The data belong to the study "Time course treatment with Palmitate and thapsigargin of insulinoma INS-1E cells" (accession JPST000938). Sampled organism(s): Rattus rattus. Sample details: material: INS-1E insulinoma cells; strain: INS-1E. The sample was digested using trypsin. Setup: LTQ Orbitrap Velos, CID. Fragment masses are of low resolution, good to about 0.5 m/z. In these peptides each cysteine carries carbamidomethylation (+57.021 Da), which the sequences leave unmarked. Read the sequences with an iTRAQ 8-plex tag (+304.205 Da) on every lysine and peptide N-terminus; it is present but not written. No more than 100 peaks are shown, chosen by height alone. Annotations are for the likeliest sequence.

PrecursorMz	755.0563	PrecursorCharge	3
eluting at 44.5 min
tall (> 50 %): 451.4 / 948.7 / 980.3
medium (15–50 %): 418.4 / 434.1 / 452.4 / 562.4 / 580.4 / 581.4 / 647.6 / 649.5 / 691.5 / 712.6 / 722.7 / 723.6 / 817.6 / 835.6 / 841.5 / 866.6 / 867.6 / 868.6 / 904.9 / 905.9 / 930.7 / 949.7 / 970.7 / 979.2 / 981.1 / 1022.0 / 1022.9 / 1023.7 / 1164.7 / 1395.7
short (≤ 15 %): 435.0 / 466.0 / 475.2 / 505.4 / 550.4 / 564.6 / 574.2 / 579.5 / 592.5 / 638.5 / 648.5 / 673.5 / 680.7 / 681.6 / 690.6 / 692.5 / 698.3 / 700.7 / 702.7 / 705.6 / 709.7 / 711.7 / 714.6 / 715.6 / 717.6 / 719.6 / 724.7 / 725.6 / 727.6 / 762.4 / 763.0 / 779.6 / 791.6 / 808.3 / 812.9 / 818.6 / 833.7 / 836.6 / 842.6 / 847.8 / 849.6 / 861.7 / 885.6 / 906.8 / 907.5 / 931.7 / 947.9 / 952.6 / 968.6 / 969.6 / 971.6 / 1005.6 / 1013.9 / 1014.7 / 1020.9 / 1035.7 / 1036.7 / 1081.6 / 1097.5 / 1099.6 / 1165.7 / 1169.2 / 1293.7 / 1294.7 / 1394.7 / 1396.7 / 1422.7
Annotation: 451.4 y1; 580.4 y2; 841.5 y4; 970.7 y5; 1099.6 y6; 418.4 b1; 505.4 b2; 592.5 b3; 691.5 b4; 835.6 b6; 948.7 b7; 1035.7 b8; 1164.7 b9; 647.6 b10++; 562.4 y2-H2O; 952.6 y5-H2O; 1081.6 y6-H2O; 673.5 b4-H2O; 817.6 b6-H2O; 930.7 b7-H2O; 452.4 y1 M+1; 581.4 y2 M+1; 692.5 b4 M+1; 818.6 b6-H2O M+1; 931.7 b7-H2O M+1; 949.7 b7 M+1; 971.6 y5 M+1; 1036.7 b8 M+1; 1165.7 b9 M+1
Leading candidate: LSSVGSISEEETCEK (0.99)
PTMs: only the fixed ones
Calculated monoisotopic mass: 2262.1511 Da
Error: -1.8 ppm
Bond coverage: 12 of 14
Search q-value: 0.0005
Protein match: Protein Wnt-4 (Wnt4, Q9QXQ5)
Protein positions: 31-45
Observed mass: 2262.147 Da